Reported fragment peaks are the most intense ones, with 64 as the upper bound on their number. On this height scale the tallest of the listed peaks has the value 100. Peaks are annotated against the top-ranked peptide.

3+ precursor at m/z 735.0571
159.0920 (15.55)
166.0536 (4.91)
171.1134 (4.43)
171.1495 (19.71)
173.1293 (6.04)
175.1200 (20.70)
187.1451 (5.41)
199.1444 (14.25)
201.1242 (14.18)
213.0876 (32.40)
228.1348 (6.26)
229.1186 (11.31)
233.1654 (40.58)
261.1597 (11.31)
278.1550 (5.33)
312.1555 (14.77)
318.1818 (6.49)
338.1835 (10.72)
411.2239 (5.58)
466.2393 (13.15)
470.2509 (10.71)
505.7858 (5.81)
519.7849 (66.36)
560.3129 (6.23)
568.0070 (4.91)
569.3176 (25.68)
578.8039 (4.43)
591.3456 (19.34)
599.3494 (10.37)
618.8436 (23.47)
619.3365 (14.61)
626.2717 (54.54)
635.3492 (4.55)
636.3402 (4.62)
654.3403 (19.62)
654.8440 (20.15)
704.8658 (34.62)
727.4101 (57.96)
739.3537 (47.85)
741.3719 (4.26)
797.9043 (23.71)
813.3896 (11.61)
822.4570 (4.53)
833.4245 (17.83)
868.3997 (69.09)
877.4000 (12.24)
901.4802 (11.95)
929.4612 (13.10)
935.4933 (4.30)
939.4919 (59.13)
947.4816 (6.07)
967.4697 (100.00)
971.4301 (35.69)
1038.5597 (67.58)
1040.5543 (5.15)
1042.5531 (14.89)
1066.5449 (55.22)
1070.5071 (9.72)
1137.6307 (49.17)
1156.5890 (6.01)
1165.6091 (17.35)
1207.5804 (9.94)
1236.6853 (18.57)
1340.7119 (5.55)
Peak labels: 171.1495 = int(VV-CO), 175.1200 = y1, 187.1451 = a2, 199.1444 = int(VV), 201.1242 = int(EV-CO), 213.0876 = int(PD), 228.1348 = int(VQ), 229.1186 = int(EV), 312.1555 = int(PDV), 338.1835 = y2, 411.2239 = int(PDVV), 466.2393 = y3, 470.2509 = b8++, 519.7849 = b9++, 560.3129 = b10-H2O++, 569.3176 = b10++, 599.3494 = b5, 618.8436 = b11++, 626.2717 = y4, 727.4101 = b6, 739.3537 = y5, 868.3997 = y6, 939.4919 = b8, 967.4697 = y7, 1038.5597 = b9, 1042.5531 = y17-H2O++, 1066.5449 = y8, 1137.6307 = b10, 1165.6091 = y9, 1236.6853 = b11
ID: TIREVQPDVVVVELC[+57.0215]QYR
Confidence: 99%
Modifications: carbamidomethylation on C15 | Formula: C96H159N27O30S | Mass error: +1.3 ppm | Cleavages seen: 12 of 17 | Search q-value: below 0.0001 | Neutral mass: 2202.149 Da

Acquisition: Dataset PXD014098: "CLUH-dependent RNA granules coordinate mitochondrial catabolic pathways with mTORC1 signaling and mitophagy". Sample organism: Mus musculus. Proteins extracted in 4% SDS, acetone precipitated, reduced/alkylated, LysC/trypsin digested, SDB-RPS StageTip desalted; Easy nLC 1000 with 50 cm C18 column, 240 min gradient, Q Exactive Plus DDA top10 HCD; MaxQuant LFQ. Conditions of this sample: material: primary hepatocytes; genotype: liver-specific Cluh knockout. Digested with trypsin. MS2 fragmentation method: HCD.